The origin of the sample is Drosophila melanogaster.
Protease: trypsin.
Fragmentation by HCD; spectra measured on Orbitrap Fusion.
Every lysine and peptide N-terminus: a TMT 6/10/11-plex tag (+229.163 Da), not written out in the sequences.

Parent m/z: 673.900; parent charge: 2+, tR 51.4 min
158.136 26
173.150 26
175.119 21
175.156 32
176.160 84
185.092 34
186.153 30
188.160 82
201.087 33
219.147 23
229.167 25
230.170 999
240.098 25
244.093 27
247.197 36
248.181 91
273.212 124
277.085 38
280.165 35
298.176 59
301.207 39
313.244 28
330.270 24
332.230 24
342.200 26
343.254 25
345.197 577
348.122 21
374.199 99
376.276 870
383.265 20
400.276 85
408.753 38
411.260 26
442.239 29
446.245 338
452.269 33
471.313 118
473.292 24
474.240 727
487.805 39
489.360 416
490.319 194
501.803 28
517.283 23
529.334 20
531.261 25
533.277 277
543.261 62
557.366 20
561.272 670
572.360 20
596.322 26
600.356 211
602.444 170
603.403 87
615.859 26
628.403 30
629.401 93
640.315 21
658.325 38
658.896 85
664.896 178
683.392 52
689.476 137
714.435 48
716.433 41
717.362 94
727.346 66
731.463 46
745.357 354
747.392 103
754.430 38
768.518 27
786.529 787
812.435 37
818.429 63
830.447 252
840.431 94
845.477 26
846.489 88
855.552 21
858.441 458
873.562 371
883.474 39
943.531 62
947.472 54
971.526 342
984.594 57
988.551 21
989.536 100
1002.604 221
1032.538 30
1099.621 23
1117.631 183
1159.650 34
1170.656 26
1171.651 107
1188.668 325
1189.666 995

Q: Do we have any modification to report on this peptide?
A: None to report.

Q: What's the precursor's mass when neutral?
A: The m/z less the proton mass (1.00728), all multiplied by 2, is 1345.785 Da.

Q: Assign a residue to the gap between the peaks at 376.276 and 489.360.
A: With a residue mass of 113.084, leucine or isoleucine (L/I) matches the gap of 113.084.

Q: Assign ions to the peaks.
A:
mz,ion
376.276,y1+
489.360,y2+
602.444,y3+
689.476,y4+
786.529,y5+
873.562,y6+
1002.604,y7+
501.803,y7++
345.197,b1+
474.240,b2+
561.272,b3+
658.325,b4+
745.357,b5+
858.441,b6+
971.526,b7+
768.518,y5-H2O+
855.552,y6-H2O+
984.594,y7-H2O+
543.261,b3-H2O+
640.315,b4-H2O+
727.346,b5-H2O+
840.431,b6-H2O+
446.245,a2+
533.277,a3+
717.362,a5+
830.447,a6+
943.531,a7+
664.896,p-H2O++
185.092,int(SP)
280.165,int(PSL-H2O)
298.176,int(PSL)
411.260,int(PSLL)
230.170,whole tag

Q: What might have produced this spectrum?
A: DESPSLLK (near certain)

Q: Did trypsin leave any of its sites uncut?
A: None were missed.

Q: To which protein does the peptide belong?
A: Isoform B of Electrogenic aspartate/glutamate antiporter Aralar, mitochondrial (Aralar, Q9VA73-3), residues 5 to 12.

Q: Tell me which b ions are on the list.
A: b1, b2, b3, b4, b5, b6 and b7.